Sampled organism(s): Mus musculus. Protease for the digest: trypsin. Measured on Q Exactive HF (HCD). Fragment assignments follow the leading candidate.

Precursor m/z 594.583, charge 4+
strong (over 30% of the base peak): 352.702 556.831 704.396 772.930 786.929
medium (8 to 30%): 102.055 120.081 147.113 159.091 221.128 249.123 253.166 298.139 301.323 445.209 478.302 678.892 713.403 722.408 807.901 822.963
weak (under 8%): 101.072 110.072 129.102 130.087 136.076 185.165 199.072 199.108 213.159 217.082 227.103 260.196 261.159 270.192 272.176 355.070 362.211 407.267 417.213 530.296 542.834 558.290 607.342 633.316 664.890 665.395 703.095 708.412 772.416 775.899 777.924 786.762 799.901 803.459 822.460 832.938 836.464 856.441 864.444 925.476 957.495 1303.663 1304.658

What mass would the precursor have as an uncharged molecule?
2374.303 Da. Working: subtract the proton mass 1.00728 from the m/z, then multiply by 4.

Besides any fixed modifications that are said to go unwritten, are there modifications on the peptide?
No, none to report.

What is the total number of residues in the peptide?
It contains 20 residues.

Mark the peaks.
147.113 [y1 +K], 260.196 [y2 +L], 407.267 [y3 +F], 478.302 [y4 +A], 607.342 [y5 +E], 704.396 [y6 +P], 352.702 [y6(2+)], 803.459 [y7 +V], 270.192 [b2 +IR], 556.831 [b9(2+)], 678.892 [b11(2+) +PF], 722.408 [b12(2+) +S], 786.929 [b13(2+) +E], 836.464 [b14(2+) +V], 129.102 [y1-H2O], 130.087 [y1-NH3], 253.166 [b2-NH3], 713.403 [b12-H2O(2+)], 777.924 [b13-H2O(2+)], 185.165 [int VI-CO], 199.072 [int SE-H2O], 199.108 [int PE-CO], 213.159 [int VI], 217.082 [int SE], 221.128 [int TF-CO], 227.103 [int PE], 249.123 [int TF], 261.159 [int FL], 298.139 [int PEA], 445.209 [int PEAF], 558.290 [int PEAFL], 102.055 [imm(E)], 120.081 [imm(F)]

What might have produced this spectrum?
IRPVIERTFPFSEVPEAFLK (near certain, 99%)

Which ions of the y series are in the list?
y1, y2, y3, y4, y5, y6 and y7.

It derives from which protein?
NAD(P)H oxidoreductase RTN4IP1, mitochondrial (Rtn4ip1, Q924D0), residues 362 to 381.